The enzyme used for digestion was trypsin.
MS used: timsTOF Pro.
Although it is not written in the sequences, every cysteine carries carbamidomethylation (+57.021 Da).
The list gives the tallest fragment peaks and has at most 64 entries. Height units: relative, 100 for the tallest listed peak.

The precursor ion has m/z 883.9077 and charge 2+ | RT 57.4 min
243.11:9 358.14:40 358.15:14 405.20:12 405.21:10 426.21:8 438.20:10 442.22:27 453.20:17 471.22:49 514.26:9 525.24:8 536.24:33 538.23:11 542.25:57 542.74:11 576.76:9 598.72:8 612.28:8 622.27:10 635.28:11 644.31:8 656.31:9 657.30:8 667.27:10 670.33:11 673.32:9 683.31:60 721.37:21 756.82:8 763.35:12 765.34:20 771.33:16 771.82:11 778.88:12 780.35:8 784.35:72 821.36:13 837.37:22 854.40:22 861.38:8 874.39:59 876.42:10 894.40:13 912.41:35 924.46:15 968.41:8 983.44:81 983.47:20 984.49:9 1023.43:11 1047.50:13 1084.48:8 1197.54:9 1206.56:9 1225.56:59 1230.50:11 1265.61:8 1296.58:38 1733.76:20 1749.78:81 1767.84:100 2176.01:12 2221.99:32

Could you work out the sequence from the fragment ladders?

From precursor m/z 883.9077 and charge 2+, the neutral mass comes to 1765.801 Da.

In the y series, reading runs from the C-terminus and begins at water plus a proton (19.018):
y ion 405.20: +386.18 = an unread stretch
y ion 536.24: +131.04 = M
y ion 683.31: +147.07 = F
y ion 912.41: +229.10 = possibly Q + T
y ion 1225.56: +313.15 = an unread stretch
From the final y ion to the whole peptide (MH+): 541.25 = an unread stretch

From the N-terminus, the b series, with one proton (1.007) as its origin:
b2 243.11: +242.10 = possibly N + Q
b3 358.14: +115.03 = D
b4 471.22: +113.08 = L/I
b5 542.25: +71.03 = A
b6 656.31: +114.06 = N
b7 784.35: +128.04 = Q
b9 983.44: +199.09 = possibly A + Q

Given the precursor mass, the b ion at 784.35 and the y ion at 912.41 break bonds that are 71.06 apart: A
Given the precursor mass, the b ion at 983.44 and the y ion at 912.41 break bonds that are 128.03 apart: Q
Given the precursor mass, the b ion at 983.44 and the y ion at 683.31 break bonds that are 101.07 apart: T

So far the sequence reads {242.10}DLANQAQTFM{386.18}, with masses in place of the unread parts. L = Leu or Ile.

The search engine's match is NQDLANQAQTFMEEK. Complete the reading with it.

The gap of 242.10 is NQ, calculated 242.102.
The gap of 386.18 is EEK, calculated 386.180.
The peptide's calculated mass is 1765.794 Da.

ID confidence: 0.99
Fragment matches: 243.11 (b2); 358.14 (b3); 405.20 (y3); 453.20 (b4-H2O); 471.22 (b4); 514.26 (a5); 525.24 (b5-NH3); 536.24 (y4); 542.25 (b5); 656.31 (b6); 683.31 (y5); 784.35 (b7); 894.40 (y7-H2O); 912.41 (y7); 983.44 (b9); 1225.56 (y10); 1296.58 (y11)